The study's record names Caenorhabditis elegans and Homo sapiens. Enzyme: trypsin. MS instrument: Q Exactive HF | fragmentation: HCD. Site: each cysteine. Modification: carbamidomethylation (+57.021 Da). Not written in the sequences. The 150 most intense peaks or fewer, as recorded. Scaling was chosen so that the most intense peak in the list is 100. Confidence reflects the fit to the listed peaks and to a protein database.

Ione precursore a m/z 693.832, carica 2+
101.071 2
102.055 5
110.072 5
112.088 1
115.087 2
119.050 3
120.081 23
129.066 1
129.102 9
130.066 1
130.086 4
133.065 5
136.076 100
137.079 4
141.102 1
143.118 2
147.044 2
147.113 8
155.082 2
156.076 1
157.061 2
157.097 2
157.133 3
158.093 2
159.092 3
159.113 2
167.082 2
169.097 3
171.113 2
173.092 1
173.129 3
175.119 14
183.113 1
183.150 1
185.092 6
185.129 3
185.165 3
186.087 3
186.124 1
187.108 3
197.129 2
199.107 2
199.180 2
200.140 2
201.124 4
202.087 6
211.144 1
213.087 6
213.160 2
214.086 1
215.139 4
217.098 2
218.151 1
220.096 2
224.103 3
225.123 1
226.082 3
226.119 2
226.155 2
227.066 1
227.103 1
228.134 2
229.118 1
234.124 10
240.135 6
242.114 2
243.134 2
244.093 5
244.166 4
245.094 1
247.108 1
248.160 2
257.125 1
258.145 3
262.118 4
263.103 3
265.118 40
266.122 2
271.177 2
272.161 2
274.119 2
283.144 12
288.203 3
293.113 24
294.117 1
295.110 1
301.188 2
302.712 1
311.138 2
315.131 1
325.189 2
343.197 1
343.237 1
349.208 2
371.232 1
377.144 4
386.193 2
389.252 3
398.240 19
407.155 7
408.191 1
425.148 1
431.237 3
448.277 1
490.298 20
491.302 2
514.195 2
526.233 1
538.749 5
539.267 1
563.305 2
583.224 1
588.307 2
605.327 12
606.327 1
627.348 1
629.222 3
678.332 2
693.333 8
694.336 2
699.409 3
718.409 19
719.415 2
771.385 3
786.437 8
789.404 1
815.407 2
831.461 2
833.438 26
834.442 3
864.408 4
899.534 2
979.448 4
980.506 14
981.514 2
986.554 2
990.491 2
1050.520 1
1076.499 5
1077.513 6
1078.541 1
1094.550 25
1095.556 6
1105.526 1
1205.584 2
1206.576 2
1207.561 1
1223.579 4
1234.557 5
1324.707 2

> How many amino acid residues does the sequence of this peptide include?
11 residues.

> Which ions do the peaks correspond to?
  175.119 y1
  288.203 y2
  389.252 y3
  490.298 y4
  605.327 y5
  718.409 y6
  833.438 y7
  980.506 y8
  1094.550 y9
  1223.579 y10
  293.113 b2
  407.155 b3
  158.093 y1-NH3
  271.177 y2-NH3
  1077.513 y9-NH3
  539.267 y9-NH3^2
  1205.584 y10-H2O
  1206.576 y10-NH3
  265.118 a2
  197.129 TL-H2O internal
  201.124 DL-CO internal
  215.139 TL internal
  226.082 EN-H2O internal
  229.118 DL internal
  234.124 NF-CO internal
  244.093 EN internal
  262.118 NF internal
  263.103 FD internal
  377.144 NFD internal
  102.055 imm. E
  112.088 imm. R-NH3
  120.081 imm. F
  136.076 imm. Y
  137.079 imm. Y iso1
  245.094 EN internal iso1
  266.122 a2 iso1
  294.117 b2 iso1
  491.302 y4 iso1
  606.327 y5 iso1
  719.415 y6 iso1
  834.442 y7 iso1
  981.514 y8 iso1
  1095.556 y9 iso1

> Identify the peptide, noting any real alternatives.
YENFDLDTTLR
ID confidence: 99%
Alternative assignments: none